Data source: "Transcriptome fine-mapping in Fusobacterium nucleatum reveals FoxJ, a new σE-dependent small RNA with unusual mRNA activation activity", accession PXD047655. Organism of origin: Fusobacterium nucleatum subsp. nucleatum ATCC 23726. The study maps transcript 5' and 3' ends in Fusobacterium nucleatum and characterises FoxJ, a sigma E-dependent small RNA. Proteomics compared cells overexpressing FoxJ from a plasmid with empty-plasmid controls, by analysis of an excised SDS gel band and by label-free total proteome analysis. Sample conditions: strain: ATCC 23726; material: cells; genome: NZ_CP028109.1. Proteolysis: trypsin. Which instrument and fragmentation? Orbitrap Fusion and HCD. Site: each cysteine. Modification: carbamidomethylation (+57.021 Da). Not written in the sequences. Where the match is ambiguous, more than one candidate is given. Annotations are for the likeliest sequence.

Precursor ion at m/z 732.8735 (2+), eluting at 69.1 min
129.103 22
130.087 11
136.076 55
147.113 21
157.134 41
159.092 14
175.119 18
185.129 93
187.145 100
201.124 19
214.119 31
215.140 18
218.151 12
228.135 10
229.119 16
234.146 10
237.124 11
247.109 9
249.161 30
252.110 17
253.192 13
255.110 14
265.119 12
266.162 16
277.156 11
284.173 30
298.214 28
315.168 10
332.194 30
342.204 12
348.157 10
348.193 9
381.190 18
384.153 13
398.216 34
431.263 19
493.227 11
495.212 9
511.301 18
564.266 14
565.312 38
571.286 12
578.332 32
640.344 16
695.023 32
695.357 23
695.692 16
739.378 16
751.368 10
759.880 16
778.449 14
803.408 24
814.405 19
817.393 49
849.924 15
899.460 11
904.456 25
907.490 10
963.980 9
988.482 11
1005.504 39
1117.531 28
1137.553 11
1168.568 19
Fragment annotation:
147.113,y1
218.151,y2
332.194,y3
431.263,y4
578.332,y5
778.449,y7
907.490,y8
215.140,b2
129.103,y1-H2O
130.087,y1-NH3
201.124,y2-NH3
315.168,y3-NH3
187.145,a2
348.193,internal SIF
Shortlist:
1. TINNDESIFVNAK - almost certain, 99%
Mods: none; Elemental formula: C63H101N17O23; Calculated mass: 1463.7256 Da; Matched intensity: 24%; Bond coverage: 8 of 12; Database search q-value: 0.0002; Source protein: Autotransporter domain-containing protein (HMPREF0397_1624, D5REI9); Organism: Fusobacterium nucleatum; Neutral mass: 1463.732 Da
Probably co-isolated: LALYTTYEINHK, 2+, precursor 733.39. Ions: b2 185.129, y2 284.173, b3 298.214, y3 398.216, y4 511.301, y5 640.344, y6 803.408, y7 904.456, y8 1005.504, y9 1168.568